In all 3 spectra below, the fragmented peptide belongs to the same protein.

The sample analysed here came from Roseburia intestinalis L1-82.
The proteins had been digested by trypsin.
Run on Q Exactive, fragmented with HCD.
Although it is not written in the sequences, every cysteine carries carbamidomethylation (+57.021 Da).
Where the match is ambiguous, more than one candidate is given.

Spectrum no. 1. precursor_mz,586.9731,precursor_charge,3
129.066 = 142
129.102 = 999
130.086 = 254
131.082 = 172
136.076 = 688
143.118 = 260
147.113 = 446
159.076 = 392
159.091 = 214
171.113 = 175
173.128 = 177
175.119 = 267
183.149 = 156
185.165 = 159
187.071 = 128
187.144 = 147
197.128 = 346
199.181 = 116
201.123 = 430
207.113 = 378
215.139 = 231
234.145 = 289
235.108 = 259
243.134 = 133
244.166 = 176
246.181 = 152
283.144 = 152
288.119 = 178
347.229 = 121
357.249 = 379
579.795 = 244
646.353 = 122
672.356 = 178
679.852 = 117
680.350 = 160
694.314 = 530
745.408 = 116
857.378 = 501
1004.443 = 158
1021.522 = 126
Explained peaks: 129.102 (y1-H2O), 130.086 (y1-NH3), 131.082 (a2), 147.113 (y1), 159.076 (b2), 234.145 (y2), 288.119 (b3), 347.229 (y3), 579.795 (y10^2+), 679.852 (y12^2+), 680.350 (y12^2+ M+1), 1021.522 (y9)
What it could be: {"TGEISIHAEEMTLLSK": 0.99}

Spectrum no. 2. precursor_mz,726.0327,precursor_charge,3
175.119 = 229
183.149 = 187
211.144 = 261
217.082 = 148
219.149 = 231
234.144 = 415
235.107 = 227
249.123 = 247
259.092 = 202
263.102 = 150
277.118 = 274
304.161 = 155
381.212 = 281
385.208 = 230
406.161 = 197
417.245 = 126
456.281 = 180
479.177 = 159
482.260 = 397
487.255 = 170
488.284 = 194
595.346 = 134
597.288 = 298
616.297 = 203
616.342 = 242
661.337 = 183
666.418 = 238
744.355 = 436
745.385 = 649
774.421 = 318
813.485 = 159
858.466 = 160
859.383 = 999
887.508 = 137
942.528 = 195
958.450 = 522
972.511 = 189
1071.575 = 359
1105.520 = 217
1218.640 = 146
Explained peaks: 211.144 (b2-NH3), 217.082 (int. DT), 234.144 (y2), 235.107 (int. FS), 249.123 (int. TF), 259.092 (int. EE), 263.102 (int. DF), 277.118 (int. FE), 381.212 (y3), 406.161 (int. FEE), 456.281 (b4), 479.177 (int. DFDT), 482.260 (y4), 487.255 (int. EPLF), 597.288 (y5), 616.297 (int. PLFEE), 666.418 (b6), 744.355 (y6), 813.485 (b7), 859.383 (y7), 942.528 (b8), 958.450 (y8), 1071.575 (b9), 1105.520 (y9), 1218.640 (b10)
What it could be: {"VKVEPLFEEFVDFDTFSK": 0.99}
Likely also present: IPVM[Oxidation]FGILTTDNIEQAIER, charge 3, m/z 726.05; its peaks: 175.119 (y1), 304.161 (y2), 417.245 (y3), 488.284 (y4), 616.342 (y5), 661.337 (b6), 745.385 (y6), 774.421 (b7), 858.466 (y7), 887.508 (b8), 972.511 (y8)

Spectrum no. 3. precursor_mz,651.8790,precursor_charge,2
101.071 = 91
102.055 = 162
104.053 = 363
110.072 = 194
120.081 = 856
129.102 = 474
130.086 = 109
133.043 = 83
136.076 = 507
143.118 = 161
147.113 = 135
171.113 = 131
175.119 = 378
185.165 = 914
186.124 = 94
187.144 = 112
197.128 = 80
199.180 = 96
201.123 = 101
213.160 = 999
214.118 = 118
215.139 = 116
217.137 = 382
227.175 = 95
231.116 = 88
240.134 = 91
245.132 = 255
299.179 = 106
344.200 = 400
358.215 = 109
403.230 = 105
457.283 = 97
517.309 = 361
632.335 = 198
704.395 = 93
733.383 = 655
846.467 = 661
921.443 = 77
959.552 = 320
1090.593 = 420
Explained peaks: 104.053 (imm. M), 175.119 (y1), 185.165 (a2), 187.144 (int. LT-CO), 197.128 (int. LT-H2O), 199.180 (int. LL-CO), 213.160 (b2), 215.139 (int. LT), 217.137 (int. ML-CO), 227.175 (int. LL), 231.116 (int. VM), 245.132 (int. ML), 344.200 (b3), 358.215 (int. MLL), 457.283 (b4), 517.309 (y5), 632.335 (y6), 733.383 (y7), 846.467 (y8), 959.552 (y9), 1090.593 (y10)
What it could be: {"LVMLLTDSAAIR": 0.99}

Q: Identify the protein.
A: Lysine--tRNA ligase (lysS, C7G5P4).

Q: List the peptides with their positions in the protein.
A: TGEISIHAEEMTLLSK (123-138), LVMLLTDSAAIR (471-482), VKVEPLFEEFVDFDTFSK (526-543).

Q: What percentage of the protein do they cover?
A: Coverage: 46 of 645 residues, 7%.